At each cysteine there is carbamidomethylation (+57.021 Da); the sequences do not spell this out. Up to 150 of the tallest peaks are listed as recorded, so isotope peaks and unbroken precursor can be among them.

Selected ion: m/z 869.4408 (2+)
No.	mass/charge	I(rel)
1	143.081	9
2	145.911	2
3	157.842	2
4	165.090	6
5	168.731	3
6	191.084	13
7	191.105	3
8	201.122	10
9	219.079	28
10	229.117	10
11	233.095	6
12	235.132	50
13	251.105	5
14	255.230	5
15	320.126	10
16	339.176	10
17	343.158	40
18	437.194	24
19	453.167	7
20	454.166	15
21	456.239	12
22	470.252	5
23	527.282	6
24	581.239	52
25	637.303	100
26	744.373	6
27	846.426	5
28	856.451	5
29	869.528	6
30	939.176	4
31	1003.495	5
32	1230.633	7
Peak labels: 201.122 a(2) | 229.117 b(2) | 233.095 y(2)-18 | 251.105 y(2) | 320.126 y(3)-18 | 343.158 b(3) | 456.239 b(4) | 527.282 b(5) | 856.451 b(8)-18 | 1003.495 b(9) | 1230.633 b(11)
Candidate: DINLASFIEQVAVSMT, probability 90%
Modifications: none | Monoisotopic mass: 1736.8655 Da | Mass error: +0.9 ppm | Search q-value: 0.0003 | Source protein: Pterin-4-alpha-carbinolamine dehydratase (PCBD1, P61457) | Protein positions: 89-104

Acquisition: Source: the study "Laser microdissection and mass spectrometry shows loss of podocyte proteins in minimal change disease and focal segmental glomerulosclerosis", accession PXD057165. The analysed material came from Homo sapiens. The sample: material: kidney glomeruli (laser-microdissected, FFPE biopsy); clinical group: control (time zero kidney transplant). Cleaved with trypsin. The peptides were measured on Q Exactive.